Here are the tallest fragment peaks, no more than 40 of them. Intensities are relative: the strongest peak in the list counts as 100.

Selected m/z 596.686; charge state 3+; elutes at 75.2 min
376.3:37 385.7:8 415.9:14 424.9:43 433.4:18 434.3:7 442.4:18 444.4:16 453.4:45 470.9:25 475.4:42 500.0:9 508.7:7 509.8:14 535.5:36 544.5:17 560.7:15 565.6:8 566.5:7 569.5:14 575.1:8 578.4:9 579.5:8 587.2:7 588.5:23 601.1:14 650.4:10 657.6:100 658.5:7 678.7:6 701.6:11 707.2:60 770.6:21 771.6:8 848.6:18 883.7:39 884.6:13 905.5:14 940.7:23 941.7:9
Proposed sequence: [TMT6plex]-SNILLIGPTGC[Carbamidomethyl]GK[TMT6plex] (0.99)
Mods: a TMT 6/10/11-plex tag on the N-terminus, carbamidomethylation on C11 and a TMT 6/10/11-plex tag on K13
Elemental formula: C73[13C]8H140N18[15N]2O22S
Matched intensity: 72%
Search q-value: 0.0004
Stretches of unproven order: S1-I3, P8-T9, G10-C11
Fragment annotation: y1 at 376.3, y2 at 433.4, y4 at 650.4, y6 at 848.6, y6++ at 424.9, y7 at 905.5, y7++ at 453.4, y8++ at 509.8, b3 at 544.5, b4 at 657.6, b5 at 770.6, b6 at 883.7, b6++ at 442.4, b7 at 940.7, b7++ at 470.9, b11++ at 678.7, b12++ at 707.2, y6-H2O++ at 415.9, y7-H2O++ at 444.4, y2 isotope at 434.3, b4 isotope at 658.5, b5 isotope at 771.6, b6 isotope at 884.6, b7 isotope at 941.7

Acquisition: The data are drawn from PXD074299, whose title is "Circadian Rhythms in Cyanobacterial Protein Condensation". Sample from Synechococcus elongatus PCC 7942 = FACHB-805. The study asks how the circadian clock controls glycogen metabolism in the cyanobacterium Synechococcus elongatus PCC 7942, focusing on rhythmic condensation of glycogen synthase GlgA. Cells collected at dawn and dusk were separated into insoluble pellet and soluble supernatant fractions, and their proteomes were compared by TMT-labelled quantitative proteomics. Conditions of this sample: strain: PCC 7942; time: dusk; extract: soluble supernatant fraction. Digestion was done with trypsin. Fragment spectra were generated by CID and measured on Orbitrap Fusion Lumos. The fragment scans are low resolution (about ±0.5 m/z).